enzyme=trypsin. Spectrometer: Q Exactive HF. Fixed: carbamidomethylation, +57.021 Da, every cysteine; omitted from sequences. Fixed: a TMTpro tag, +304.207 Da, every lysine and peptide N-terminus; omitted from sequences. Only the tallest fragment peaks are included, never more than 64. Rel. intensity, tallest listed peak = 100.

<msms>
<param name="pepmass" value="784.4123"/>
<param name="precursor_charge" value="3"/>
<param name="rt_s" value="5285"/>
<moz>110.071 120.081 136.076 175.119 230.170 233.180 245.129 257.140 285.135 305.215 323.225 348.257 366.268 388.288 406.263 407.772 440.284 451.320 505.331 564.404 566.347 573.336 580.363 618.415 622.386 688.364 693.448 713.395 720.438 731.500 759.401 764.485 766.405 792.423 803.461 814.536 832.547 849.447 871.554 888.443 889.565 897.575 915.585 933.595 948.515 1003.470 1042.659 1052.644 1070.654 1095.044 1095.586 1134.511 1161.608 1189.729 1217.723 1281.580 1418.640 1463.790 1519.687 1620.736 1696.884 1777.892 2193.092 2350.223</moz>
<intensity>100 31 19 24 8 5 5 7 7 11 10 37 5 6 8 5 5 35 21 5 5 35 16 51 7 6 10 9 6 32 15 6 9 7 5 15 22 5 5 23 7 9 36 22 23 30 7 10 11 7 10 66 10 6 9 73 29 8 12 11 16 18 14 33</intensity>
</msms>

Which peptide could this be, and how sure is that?
1) TVLLTTHFMDEADLLGDR (0.99)

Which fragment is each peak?
175.119  y1
573.336  y5
688.364  y6
759.401  y7
888.443  y8
1003.470  y9
1134.511  y10
1281.580  y11
1418.640  y12
1519.687  y13
1620.736  y14
406.263  b1
505.331  b2
618.415  b3
731.500  b4
832.547  b5
933.595  b6
1070.654  b7
1217.723  b8
1463.790  b10
814.536  b5-H2O
915.585  b6-H2O
1052.644  b7-H2O
1042.659  a7
1189.729  a8
257.140  internal HF-CO
285.135  internal HF
110.071  imm. H
120.081  imm. F
305.215  intact tag

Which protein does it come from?
ATP-binding cassette sub-family A member 17 (Abca17, E9PU17), residues 710 to 727; number of other genes with the same peptide: 2.

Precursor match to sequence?
m/z (calc) = 784.4127; error = -0.5 ppm.

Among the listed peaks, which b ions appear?
b1, b2, b3, b4, b5, b6, b7, b8 and b10.

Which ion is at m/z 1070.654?
Ion b7 is the peak at m/z 1070.654: the first 7 residues (TVLLTTH), charge 1+.